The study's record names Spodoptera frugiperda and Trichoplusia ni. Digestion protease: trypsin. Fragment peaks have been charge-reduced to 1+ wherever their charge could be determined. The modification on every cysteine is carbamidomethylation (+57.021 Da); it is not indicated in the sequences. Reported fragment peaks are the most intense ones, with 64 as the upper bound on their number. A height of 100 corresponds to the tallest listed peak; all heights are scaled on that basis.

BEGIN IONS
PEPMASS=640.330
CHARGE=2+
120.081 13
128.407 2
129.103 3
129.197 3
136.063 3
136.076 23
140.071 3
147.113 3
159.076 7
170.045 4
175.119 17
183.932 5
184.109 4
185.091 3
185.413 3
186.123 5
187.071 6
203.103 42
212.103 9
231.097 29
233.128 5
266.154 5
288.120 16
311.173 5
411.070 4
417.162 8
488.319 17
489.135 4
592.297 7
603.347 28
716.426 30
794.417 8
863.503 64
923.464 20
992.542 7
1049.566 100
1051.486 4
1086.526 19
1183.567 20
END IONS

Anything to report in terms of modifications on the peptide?
The answer is no.

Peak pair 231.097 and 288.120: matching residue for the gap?
The spacing of 57.023 matches glycine (G), whose residue mass is 57.021.

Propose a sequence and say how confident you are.
TEGEFIDLTVR (99%)

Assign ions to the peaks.
175.119 [y1], 488.319 [y4], 603.347 [y5], 716.426 [y6], 863.503 [y7], 992.542 [y8], 1049.566 [y9], 231.097 [b2], 288.120 [b3], 417.162 [b4], 203.103 [a2], 159.076 [internal EG-CO], 187.071 [internal EG], 120.081 [Imm-F]

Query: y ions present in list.
y1, y4, y5, y6, y7, y8 and y9.

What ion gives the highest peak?
The peak at m/z 1049.566 is y9: the last 9 residues (GEFIDLTVR), charge 1+.

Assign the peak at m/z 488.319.
What appears at m/z 488.319 is y4, namely the last 4 residues (LTVR), charge 1+.

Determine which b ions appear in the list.
b2, b3 and b4.